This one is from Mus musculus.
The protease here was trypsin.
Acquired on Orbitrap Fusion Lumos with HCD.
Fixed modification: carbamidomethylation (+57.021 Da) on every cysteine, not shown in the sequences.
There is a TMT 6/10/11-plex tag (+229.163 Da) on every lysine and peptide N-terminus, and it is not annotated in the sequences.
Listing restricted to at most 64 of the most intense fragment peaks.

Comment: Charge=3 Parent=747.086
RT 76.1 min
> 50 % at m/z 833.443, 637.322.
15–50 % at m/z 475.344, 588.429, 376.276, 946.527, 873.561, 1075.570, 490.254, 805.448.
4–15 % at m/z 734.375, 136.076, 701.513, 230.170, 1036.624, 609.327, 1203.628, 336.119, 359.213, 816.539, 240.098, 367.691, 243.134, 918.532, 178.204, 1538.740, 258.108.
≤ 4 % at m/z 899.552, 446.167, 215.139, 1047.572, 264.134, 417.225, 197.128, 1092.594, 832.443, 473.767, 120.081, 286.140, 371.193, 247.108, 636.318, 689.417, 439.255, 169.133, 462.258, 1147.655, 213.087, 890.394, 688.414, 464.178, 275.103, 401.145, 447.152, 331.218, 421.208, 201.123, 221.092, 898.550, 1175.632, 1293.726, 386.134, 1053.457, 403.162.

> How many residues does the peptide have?
A total of 15 residues.

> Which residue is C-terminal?
That is lysine (K).

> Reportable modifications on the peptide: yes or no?
Negative.

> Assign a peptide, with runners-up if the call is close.
EMFPVIEQYGDILVK (very high)

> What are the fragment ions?
y1 376.276, y2 475.344, y3 588.429, y4 701.513, y5 816.539, y6 873.561, y7 1036.624, y9 1293.726, b1 359.213, b2 490.254, b3 637.322, b4 734.375, b5 833.443, b6 946.527, b7 1075.570, b8 1203.628, b11 1538.740, y8-NH3 1147.655, a1 331.218, a2 462.258, a3 609.327, a5 805.448, a6 918.532, a7 1047.572, a8 1175.632, internal PV-CO 169.133, internal PV 197.128, internal IE-CO 215.139, internal YG 221.092, internal EQ-H2O 240.098, internal IE 243.134, internal EQ 258.108, internal GDI 286.140, internal YGD 336.119, internal IEQ 371.193, internal PVIE 439.255, internal QYGD 464.178, F immonium 120.081, Y immonium 136.076, cleaved tag 230.170

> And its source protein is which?
Cytochrome P450 3A11 (Cyp3a11, Q64459), residues 144 to 158 (shared; other genes: 3).

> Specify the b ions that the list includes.
b1, b2, b3, b4, b5, b6, b7, b8 and b11.

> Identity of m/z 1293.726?
m/z 1293.726 is labelled y9, which refers to the last 9 residues (EQYGDILVK), charge 1+.

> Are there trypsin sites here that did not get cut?
Count: 0.